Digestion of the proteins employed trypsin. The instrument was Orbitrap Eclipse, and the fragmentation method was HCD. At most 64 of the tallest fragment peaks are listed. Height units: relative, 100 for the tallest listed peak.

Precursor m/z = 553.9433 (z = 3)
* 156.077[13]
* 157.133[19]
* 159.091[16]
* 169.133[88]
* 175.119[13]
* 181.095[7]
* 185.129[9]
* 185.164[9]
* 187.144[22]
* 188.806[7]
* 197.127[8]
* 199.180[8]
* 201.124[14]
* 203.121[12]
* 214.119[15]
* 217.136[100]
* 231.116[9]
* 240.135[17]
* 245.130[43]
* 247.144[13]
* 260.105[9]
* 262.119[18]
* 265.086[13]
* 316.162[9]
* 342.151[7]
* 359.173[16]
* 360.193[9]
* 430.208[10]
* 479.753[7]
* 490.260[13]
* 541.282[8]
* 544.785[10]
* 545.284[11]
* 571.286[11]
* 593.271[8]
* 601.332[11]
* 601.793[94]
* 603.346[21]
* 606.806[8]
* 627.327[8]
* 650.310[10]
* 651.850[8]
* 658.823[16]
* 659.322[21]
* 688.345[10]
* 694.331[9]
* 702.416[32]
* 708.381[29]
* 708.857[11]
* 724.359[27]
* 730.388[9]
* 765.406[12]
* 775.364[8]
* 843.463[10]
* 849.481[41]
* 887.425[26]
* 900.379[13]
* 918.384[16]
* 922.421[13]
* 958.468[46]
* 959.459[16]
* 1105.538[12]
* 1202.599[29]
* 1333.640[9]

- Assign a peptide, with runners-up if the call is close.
  LMVNPFAYEEYRK
Certainty: 0.99
Alternative assignments: none

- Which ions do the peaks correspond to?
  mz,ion
217.136,a2
601.793,y9^2+
958.468,y7
245.130,b2
1202.599,y9
724.359,y5
887.425,y6
659.322,y10^2+ isotope
359.173,internal NPF
658.823,y10^2+
1105.538,y8
650.310,y10-NH3^2+
430.208,internal NPFA
593.271,y9-NH3^2+